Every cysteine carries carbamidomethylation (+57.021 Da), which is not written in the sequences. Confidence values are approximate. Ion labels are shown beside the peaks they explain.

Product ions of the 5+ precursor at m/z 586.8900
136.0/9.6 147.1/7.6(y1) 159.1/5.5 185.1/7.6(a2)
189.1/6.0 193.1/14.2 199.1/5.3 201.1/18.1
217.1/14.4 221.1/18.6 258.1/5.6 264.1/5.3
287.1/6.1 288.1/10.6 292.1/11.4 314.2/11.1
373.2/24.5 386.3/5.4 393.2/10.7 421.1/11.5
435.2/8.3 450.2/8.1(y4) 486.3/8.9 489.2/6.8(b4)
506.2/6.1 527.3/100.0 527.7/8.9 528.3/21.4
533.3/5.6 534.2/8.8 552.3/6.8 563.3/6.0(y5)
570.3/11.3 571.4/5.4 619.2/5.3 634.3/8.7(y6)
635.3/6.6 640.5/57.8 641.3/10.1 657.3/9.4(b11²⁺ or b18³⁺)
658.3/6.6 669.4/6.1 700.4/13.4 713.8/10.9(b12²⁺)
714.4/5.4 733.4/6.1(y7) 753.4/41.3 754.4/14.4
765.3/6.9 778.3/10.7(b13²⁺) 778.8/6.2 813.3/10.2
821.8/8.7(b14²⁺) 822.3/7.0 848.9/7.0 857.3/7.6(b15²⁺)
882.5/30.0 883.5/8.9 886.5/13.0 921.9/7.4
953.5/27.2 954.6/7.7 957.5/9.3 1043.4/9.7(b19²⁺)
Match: LVEM(ox)HADSREEIESAQAGDIVAIVGM(ox)K - 99%
Modifications: oxidation on M4 and oxidation on M26; Chemical formula: C122H204N34O45S2; Calculated mass: 2929.4161 Da; Precursor error: -0.9 ppm; Explained intensity: 13%; Bond coverage: 11 of 26; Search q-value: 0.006; Source protein: Elongation factor G 2 (fusA2, Q10W80); Species: Trichodesmium erythraeum; Precursor neutral mass: 2929.414 Da

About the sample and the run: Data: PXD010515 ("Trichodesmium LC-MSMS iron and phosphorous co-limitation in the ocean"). This sample is of Trichodesmium erythraeum IMS101 origin. Sample details: strain: IMS101. Digestion: trypsin. Data were collected on Orbitrap Fusion. MS2 resolution: low (0.5 m/z tolerance).